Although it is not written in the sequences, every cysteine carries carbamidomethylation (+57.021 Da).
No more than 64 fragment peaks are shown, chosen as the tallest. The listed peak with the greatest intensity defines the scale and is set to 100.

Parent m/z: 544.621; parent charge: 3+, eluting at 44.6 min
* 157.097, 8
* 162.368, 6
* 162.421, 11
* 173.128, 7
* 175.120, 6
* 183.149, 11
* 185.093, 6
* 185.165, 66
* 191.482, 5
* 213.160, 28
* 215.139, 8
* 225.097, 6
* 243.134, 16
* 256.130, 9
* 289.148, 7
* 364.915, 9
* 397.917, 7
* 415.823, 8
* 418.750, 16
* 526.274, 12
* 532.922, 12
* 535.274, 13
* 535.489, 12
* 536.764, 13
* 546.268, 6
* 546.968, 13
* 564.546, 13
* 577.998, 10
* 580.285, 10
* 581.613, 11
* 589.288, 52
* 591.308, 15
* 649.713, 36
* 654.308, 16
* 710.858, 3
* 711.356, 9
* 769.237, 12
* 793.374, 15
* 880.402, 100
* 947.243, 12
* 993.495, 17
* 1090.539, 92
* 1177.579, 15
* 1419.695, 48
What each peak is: 591.308 -> y5; 793.374 -> y7 +SD; 880.402 -> y8 +S; 993.495 -> y9 +I; 1090.539 -> y10 +P; 1177.579 -> y11 +S; 589.288 -> y11 2+; 1419.695 -> y13 +LE; 213.160 -> b2 +VL; 536.764 -> y10-H2O 2+; 580.285 -> y11-H2O 2+; 185.165 -> a2; 157.097 -> int. SP-CO; 185.093 -> int. SP; 215.139 -> int. LE-CO; 243.134 -> int. LE
Match: VLLESPISSDSNKDK 0.99
Modifications: none
Cleavages seen: 7 of 14
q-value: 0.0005
Protein: Microtubule-associated protein 1B-like isoform X1 (LOC113066880, A0A6P6ME03)
Measured neutral mass: 1630.841 Da
Order taken from the database: V1-L2, L3-E4, S9-D10, S11-K15

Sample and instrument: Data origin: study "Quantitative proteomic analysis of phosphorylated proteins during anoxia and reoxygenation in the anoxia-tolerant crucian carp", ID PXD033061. The specimen is from Carassius carassius. The sample: material: brain; extract: phosphopeptides (TiO2 enrichment). The enzyme used for digestion was trypsin. The instrument used was Q Exactive.